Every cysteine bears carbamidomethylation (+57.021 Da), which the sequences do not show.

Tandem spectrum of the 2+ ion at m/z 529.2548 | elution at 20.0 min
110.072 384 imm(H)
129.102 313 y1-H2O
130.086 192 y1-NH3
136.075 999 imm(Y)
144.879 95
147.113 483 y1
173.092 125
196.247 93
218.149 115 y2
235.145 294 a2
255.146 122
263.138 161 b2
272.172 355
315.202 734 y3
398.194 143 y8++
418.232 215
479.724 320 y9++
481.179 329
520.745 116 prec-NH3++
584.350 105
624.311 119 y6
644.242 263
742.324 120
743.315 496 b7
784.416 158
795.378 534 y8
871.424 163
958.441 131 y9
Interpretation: VYGNHGDPAK 99%
Modified residues: none
Elemental formula: C46H68N14O15
Mass error: -3.6 ppm
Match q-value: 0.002
From protein: Enoyl-[acyl-carrier-protein] reductase, mitochondrial (Mecr, Q9DCS3)
Protein positions: 47-56
Protein's organism: Mus musculus
Precursor neutral mass: 1056.495 Da
Termini: one end was not made by the enzyme
Order taken from the database: G3-N4, H5-D7

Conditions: Species in the dataset: Homo sapiens and Mus musculus. The sample: strain: C57BL/6; material: cerebellum; genotype: Sacs knockout; extract: whole tissue lysate (8 M urea); method: Orbitrap Exploris 480. The protein sample was treated with trypsin for digestion. These are HCD spectra.